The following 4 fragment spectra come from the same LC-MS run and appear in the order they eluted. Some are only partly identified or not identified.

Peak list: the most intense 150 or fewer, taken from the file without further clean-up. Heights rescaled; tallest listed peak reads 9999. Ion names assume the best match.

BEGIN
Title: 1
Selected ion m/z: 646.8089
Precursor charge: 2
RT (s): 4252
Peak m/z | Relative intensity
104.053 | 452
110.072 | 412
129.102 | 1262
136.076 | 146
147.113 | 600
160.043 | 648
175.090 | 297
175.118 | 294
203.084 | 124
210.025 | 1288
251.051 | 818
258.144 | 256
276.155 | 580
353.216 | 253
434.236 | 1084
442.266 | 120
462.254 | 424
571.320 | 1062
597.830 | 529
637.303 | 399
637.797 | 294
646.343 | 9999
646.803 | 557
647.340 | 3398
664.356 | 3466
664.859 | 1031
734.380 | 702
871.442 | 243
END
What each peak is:
y5 571.320
y6 734.380
H immonium 110.072
p-H2O++ 637.303
y1 175.118
y7 871.442
Y immonium 136.076
Candidates, best first:
- EGYAHYPEVAR picked at isotope +1 (prob. 0.90)

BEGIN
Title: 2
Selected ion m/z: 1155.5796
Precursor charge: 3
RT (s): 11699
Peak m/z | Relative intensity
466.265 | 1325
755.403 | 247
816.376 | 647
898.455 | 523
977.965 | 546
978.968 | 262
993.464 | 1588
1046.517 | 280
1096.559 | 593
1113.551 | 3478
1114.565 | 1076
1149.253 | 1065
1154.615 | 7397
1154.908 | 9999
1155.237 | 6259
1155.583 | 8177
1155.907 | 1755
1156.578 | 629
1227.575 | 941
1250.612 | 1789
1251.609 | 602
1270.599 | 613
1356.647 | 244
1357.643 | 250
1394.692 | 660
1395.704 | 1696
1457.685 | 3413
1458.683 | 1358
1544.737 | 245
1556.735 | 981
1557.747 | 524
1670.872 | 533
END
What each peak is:
p+++ 1155.237
y10 1113.551
y13 1457.685
b12 1250.612
y13 M+1 1458.683
p-H2O+++ 1149.253
y14 1556.735
y11 1227.575
y7 816.376
b12 M+1 1251.609
y14 M+1 1557.747
b10 1046.517
y12 M+1 1357.643
y12 1356.647
Candidates, best first:
- SGIPEAKEYAGFPVGGSFLVTENPTVAMQHMAK picked at isotope +1 (prob. 0.90)

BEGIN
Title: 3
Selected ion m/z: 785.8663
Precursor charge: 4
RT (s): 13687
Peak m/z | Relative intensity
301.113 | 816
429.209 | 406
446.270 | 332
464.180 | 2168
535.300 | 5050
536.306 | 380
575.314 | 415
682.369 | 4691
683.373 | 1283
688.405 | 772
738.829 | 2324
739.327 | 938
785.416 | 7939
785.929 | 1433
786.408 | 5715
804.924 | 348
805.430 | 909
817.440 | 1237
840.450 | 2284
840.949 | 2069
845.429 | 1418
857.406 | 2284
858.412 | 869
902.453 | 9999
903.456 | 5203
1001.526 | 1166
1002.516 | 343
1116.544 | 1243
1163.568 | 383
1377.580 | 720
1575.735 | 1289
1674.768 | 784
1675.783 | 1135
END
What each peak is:
y8 902.453
y8 M+1 903.456
y5 535.300
y6 682.369
b13++ 738.829
y7 845.429
b14 1575.735
y6 M+1 683.373
y10 1116.544
y9 1001.526
b15 M+1 1675.783
b13++ M+1 739.327
b15 1674.768
b12 1377.580
y5 M+1 536.306
Candidates, best first:
- SAMDVMLERDDNVVVYGQ[Deamidated]DVGYFGGVFR picked at isotope +1 (prob. 0.60)
- SAMDVMLERDDNVVVYGQDVGYFGGVFR picked at isotope +2 (prob. 0.30)
The extra dalton could be deamidation or an isotope peak.

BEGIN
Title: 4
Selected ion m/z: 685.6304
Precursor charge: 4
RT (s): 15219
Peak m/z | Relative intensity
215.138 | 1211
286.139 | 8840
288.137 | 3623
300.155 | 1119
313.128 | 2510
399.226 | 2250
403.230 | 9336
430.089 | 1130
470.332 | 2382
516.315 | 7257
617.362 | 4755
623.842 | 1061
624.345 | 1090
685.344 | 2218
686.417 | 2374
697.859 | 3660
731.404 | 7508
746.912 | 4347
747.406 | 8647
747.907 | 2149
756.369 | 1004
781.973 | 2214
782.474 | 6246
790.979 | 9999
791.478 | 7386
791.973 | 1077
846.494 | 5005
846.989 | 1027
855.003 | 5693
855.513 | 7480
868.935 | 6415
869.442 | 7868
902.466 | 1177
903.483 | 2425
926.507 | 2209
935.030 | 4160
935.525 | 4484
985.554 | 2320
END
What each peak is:
y14++ 790.979
y3 403.230
b3 286.139
y6 731.404
y15++ M+1 855.513
y14++ M+1 791.478
y4 516.315
y14-NH3++ 782.474
y15++ 855.003
y15-NH3++ 846.494
y5 617.362
y16++ M+1 935.525
y16++ 935.030
b4 399.226
y14-H2O++ 781.973
y16-NH3++ 926.507
TL internal 215.138
GEI internal 300.155
y14++ M+2 791.973
y15-NH3++ M+1 846.989
b7 756.369
Candidates, best first:
- VGEILDELC[Carbamidomethyl]QGTLRPVLLNTILDR picked at isotope +2 (prob. 0.90)

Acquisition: Biological source: Pseudomonas putida KT2440. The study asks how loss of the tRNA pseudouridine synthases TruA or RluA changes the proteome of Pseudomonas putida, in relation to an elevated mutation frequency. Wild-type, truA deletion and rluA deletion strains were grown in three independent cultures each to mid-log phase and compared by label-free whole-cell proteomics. Experimental condition: strain: PaW85 (KT2440 isogenic); material: whole cells; genotype: truA deletion; medium: M9 glucose + casamino acids; time: mid-log phase. Cleaved with trypsin. Analysis was carried out on LTQ Orbitrap XL.